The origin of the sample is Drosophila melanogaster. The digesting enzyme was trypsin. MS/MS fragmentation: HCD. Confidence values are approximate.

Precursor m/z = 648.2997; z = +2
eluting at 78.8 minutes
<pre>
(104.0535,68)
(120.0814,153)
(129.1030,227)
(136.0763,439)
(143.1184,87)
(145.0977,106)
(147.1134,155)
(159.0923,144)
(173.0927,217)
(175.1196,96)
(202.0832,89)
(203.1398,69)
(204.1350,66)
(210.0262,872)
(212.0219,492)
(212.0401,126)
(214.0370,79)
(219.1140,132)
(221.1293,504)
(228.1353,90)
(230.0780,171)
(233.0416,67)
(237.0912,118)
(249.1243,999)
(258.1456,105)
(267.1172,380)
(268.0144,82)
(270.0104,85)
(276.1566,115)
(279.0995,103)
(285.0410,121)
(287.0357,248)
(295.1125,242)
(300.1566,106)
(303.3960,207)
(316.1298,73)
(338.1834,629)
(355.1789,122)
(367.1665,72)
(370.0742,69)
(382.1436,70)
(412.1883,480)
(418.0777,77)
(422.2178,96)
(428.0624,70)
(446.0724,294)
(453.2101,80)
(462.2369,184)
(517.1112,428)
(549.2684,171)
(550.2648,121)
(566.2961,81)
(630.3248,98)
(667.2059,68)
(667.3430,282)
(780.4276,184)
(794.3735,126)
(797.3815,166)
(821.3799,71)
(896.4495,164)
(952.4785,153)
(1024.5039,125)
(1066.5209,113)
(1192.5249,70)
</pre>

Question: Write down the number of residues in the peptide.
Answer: Number of residues: 11.

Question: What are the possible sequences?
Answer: NDNGDITLDYR
Match probability: 99%

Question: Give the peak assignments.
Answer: 175.1196 y1, 338.1834 y2, 453.2101 y3, 566.2961 y4, 667.3430 y5, 780.4276 y6, 952.4785 y8, 1066.5209 y9, 230.0780 b2, 549.2684 y4-NH3, 202.0832 a2, 316.1298 a3, 136.0763 imm. Y

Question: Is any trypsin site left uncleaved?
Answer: Zero.

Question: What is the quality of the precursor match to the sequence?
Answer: Taking 648.2968 as the calculated m/z, the error equals +4.5 ppm.

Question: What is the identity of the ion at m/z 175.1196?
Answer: The signal at m/z 175.1196 is annotated y1: the last residue (R), charge 1+.

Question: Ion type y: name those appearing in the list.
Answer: y1, y2, y3, y4, y5, y6, y8 and y9.